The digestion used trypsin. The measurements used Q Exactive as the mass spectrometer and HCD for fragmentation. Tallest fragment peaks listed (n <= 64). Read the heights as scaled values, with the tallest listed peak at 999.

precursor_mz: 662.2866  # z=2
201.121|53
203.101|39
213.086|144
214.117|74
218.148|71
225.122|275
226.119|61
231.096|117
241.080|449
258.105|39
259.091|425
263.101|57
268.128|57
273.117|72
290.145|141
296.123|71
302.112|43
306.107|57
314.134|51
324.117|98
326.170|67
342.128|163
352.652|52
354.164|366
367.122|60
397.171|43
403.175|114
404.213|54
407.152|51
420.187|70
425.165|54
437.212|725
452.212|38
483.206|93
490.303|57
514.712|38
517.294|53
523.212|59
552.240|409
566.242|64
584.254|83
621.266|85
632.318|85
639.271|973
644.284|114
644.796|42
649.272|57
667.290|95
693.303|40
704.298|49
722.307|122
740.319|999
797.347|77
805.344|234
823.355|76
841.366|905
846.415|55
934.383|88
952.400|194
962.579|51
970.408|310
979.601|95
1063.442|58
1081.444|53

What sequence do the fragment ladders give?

The precursor, m/z 662.2866 with charge state 2+, has neutral mass 1322.559 Da.

We read the y series from the C-terminus, starting from water plus a proton (19.018):
y2 290.145: +271.127 = a gap that fits D + R (order open)
y3 437.212: +147.067 = F
y4 552.240: +115.028 = D
y5 639.271: +87.031 = S
y6 740.319: +101.048 = T
y7 841.366: +101.047 = T
y8 970.408: +129.042 = E
Subtract the last y ion from the whole peptide (MH+): 353.16 = a stretch that the mass alone does not identify

Reading from the N-terminal end, the b series starts at a proton (1.007):
b(n) 225.122: +224.115 = a stretch that the mass alone does not identify
b(n) 354.164: +129.042 = E
b(n) 483.206: +129.042 = E
b(n) 584.254: +101.048 = T

Combined: <gap 224.115>EETTSDF<gap 271.127>. These steps give only the mass of each gap.

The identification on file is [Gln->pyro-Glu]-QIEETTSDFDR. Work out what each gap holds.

Gap 224.115 -> [Gln->pyro-Glu]-QI (224.116)
Gap 271.127 -> DR (271.128)
Its calculated mass is 1322.563 Da, and the precursor gives 1322.559.

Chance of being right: 99%
Fragment assignments: 740.319 (y6), 639.271 (y5), 841.366 (y7), 437.212 (y3), 241.080 (int EE-H2O), 259.091 (int EE), 552.240 (y4), 354.164 (b3), 970.408 (y8), 225.122 (b2), 952.400 (y8-H2O), 213.086 (int ET-H2O), 290.145 (y2), 722.307 (y6-H2O), 231.096 (int ET), 667.290 (b6-H2O), 483.206 (b4), 621.266 (y5-H2O), 584.254 (b5), 823.355 (y7-H2O), 273.117 (y2-NH3), 420.187 (y3-NH3), 326.170 (a3), 566.242 (b5-H2O), 263.101 (int DF), 1081.444 (y9-H2O), 203.101 (int TT)